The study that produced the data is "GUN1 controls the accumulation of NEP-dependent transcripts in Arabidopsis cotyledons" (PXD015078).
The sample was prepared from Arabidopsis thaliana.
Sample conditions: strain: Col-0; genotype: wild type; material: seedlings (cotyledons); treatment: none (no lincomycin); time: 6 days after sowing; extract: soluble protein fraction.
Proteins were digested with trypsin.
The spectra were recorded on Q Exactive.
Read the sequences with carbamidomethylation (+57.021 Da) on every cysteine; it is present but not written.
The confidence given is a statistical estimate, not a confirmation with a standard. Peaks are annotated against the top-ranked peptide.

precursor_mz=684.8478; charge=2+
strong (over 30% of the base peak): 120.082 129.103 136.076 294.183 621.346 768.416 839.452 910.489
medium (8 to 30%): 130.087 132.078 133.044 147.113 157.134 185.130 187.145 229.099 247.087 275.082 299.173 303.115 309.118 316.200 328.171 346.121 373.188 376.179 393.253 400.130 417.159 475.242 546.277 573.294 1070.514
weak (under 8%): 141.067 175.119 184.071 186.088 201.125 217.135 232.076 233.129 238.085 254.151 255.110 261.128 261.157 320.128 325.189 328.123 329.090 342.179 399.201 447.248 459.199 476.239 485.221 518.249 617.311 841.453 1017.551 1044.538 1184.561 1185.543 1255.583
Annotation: y1 +K = 147.113, y2 +F = 294.183, y3 +V = 393.253, y5 +PM = 621.346, y6 +F = 768.416, y7 +A = 839.452, y8 +A = 910.489, y9 +C = 1070.514, y10 +N = 1184.561, y11 +A = 1255.583, b2 +LA = 185.130, b3 +N = 299.173, b4 +C = 459.199, y1-H2O = 129.103, y1-NH3 = 130.087, a2 = 157.134, internal AN = 186.088, internal CA = 232.076, internal NC-CO = 247.087, internal NC = 275.082, internal CAA = 303.115, internal PMV = 328.171, internal ANC = 346.121, internal ANCA = 417.159, internal FPMV = 475.242, F immonium = 120.082, C(cam) immonium = 133.044
Proposed sequence: LANCAAFPMVFK (confident)
Mods: only the fixed ones; Calculated monoisotopic mass: 1367.6730 Da; Precursor mass error: +5.9 ppm; Intensity explained: 69%; Measured neutral mass: 1367.681 Da; Order not shown by the fragments: P8-M9